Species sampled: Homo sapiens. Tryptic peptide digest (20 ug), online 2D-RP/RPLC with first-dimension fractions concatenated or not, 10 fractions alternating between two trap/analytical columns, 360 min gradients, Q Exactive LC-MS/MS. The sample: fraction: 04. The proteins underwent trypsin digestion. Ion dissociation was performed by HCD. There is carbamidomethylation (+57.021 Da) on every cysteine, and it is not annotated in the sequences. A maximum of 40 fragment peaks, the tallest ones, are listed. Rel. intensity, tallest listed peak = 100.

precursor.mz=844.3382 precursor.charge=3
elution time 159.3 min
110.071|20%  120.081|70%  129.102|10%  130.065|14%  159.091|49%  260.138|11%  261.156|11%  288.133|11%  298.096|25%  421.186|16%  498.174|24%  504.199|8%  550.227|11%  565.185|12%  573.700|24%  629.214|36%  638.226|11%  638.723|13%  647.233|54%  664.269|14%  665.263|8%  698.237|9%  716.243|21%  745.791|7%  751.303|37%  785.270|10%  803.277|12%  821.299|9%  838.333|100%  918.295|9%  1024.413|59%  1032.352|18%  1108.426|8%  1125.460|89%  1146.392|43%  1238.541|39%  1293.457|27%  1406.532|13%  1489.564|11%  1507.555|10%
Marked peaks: 261.156 = y2, 421.186 = y3, 550.227 = y4, 664.269 = y5, 751.303 = y6, 838.333 = y7, 1024.413 = y8, 1125.460 = y9, 1238.541 = y10, 298.096 = b2, 498.174 = b4, 629.214 = b5, 716.243 = b6, 803.277 = b7, 918.295 = b8, 1032.352 = b9, 1146.392 = b10, 573.700 = b10²⁺, 1293.457 = b11, 647.233 = b11²⁺, 1406.532 = b12, 129.102 = y1-H2O, 821.299 = y7-NH3, 504.199 = y8-NH3²⁺, 1108.426 = y9-NH3, 698.237 = b6-H2O, 785.270 = b7-H2O, 565.185 = b10-NH3²⁺, 638.226 = b11-H2O²⁺, 638.723 = b11-NH3²⁺, 1489.564 = b13-H2O, 745.791 = b13-NH3²⁺, 260.138 = internal TW-CO, 288.133 = internal TW, 110.071 = imm H, 120.081 = imm F, 159.091 = imm W
Top candidate: HCAEMSSN(deam)NNFLTWSSNECNK
Match confidence: 60%
Could also be: HCAEMSSNN(deam)NFLTWSSNECNK, 35%
Protein match: Regenerating islet-derived protein 4 (REG4, Q9BYZ8); Residues: 128-148; Organism: Homo sapiens; Neutral mass: 2529.993 Da